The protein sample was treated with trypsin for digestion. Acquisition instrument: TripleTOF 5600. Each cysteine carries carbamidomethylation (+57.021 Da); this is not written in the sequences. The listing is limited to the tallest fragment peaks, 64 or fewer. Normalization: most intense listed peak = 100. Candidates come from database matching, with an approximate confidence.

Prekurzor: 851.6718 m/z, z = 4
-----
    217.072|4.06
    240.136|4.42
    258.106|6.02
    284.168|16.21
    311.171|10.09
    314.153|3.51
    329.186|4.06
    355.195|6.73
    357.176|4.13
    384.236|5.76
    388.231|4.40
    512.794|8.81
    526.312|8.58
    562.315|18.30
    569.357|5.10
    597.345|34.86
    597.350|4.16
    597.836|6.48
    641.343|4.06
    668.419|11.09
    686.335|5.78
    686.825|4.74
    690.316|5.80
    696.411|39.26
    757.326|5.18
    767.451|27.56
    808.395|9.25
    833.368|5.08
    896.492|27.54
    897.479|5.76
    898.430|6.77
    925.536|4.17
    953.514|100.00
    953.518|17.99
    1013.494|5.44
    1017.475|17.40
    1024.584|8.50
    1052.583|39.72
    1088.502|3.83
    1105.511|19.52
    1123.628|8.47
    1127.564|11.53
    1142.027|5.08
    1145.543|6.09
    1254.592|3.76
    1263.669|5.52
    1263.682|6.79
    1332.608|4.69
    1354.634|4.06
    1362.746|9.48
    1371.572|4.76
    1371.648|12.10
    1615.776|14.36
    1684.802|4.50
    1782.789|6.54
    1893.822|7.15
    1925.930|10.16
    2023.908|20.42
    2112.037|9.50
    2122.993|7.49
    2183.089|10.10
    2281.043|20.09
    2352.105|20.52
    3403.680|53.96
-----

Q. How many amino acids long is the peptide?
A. It contains 31 residues.

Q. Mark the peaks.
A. y2 +HK 284.17; y6 690.32; y9 +PTE 1017.48; y10 +K 1145.54; y12 +PE 1371.65; y12++ 686.34; y14 +PF 1615.78; y14++ 808.40; y15 +S[+79.9663] 1782.79; y17 +LQ 2023.91; y18 +V 2122.99; y19++ +S 1105.51; y20 +A 2281.04; y21 +A 2352.11; y23++ +GV 1254.59; y25++ +AE 1354.63; b4 526.31; b5 +A 597.35; b6 +V 696.41; b7 +A 767.45; b7++ 384.24; b8 +E 896.49; b9 +G 953.52; b10 +V 1052.58; b11 +A 1123.63; b11++ 562.32; b12++ +A 597.84; b13++ +S 641.34; y10-H2O 1127.56; y15-H3PO4 1684.80; y16-NH3 1893.82; y17-H3PO4 1925.93; y20-H3PO4 2183.09; b13-H2O 1263.68; b14-H2O 1362.75; b20-H2O 2112.04; a6 668.42; a10 1024.58; parent 3403.68; internal AEG 258.11; internal PEK 355.20; internal VAEG 357.18

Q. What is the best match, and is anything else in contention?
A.
* RQLQAVAEGVAASVLQS[+79.9663]PFPEKPTEFSGDHK: probable

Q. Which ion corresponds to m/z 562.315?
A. The peak at m/z 562.315 is the ion b11++, which here means the first 11 residues (RQLQAVAEGVA), charge 2+.

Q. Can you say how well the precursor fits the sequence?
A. That is an error of -0.8 ppm, since the calculated m/z is 851.6725.

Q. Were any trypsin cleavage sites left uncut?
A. It contains 1, located after R1.

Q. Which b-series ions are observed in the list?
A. b4, b5, b6, b7, b8, b9, b10, b11, b12 and b13.